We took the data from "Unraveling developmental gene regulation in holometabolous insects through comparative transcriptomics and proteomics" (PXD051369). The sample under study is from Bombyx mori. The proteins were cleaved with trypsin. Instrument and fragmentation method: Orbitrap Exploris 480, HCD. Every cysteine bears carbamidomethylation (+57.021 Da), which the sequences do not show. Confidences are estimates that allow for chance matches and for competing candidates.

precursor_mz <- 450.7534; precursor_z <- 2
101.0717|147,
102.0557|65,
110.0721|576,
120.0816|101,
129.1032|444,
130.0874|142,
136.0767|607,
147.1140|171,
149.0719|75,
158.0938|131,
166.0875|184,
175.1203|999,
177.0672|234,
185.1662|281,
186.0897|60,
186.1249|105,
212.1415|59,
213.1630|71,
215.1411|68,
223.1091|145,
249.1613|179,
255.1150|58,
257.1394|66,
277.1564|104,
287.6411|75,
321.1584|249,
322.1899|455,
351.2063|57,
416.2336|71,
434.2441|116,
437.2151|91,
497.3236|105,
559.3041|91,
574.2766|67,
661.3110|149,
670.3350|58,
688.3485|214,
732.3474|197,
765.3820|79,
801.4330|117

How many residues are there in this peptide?
8 residues long.

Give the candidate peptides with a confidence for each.
VLEAHGFK (confidence 0.99)

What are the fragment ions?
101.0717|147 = unassigned,
102.0557|65 = immonium E,
110.0721|576 = immonium H,
120.0816|101 = immonium F,
129.1032|444 = y(1)-H2O,
130.0874|142 = y(1)-NH3,
136.0767|607 = unassigned,
147.1140|171 = y(1),
149.0719|75 = unassigned,
158.0938|131 = unassigned,
166.0875|184 = unassigned,
175.1203|999 = unassigned,
177.0672|234 = unassigned,
185.1662|281 = a(2),
186.0897|60 = unassigned,
186.1249|105 = unassigned,
212.1415|59 = unassigned,
213.1630|71 = b(2),
215.1411|68 = unassigned,
223.1091|145 = unassigned,
249.1613|179 = unassigned,
255.1150|58 = unassigned,
257.1394|66 = unassigned,
277.1564|104 = y(2)-NH3,
287.6411|75 = unassigned,
321.1584|249 = unassigned,
322.1899|455 = unassigned,
351.2063|57 = y(3),
416.2336|71 = unassigned,
434.2441|116 = unassigned,
437.2151|91 = unassigned,
497.3236|105 = unassigned,
559.3041|91 = y(5),
574.2766|67 = unassigned,
661.3110|149 = unassigned,
670.3350|58 = y(6)-H2O,
688.3485|214 = y(6),
732.3474|197 = unassigned,
765.3820|79 = unassigned,
801.4330|117 = y(7)

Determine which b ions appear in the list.
b2.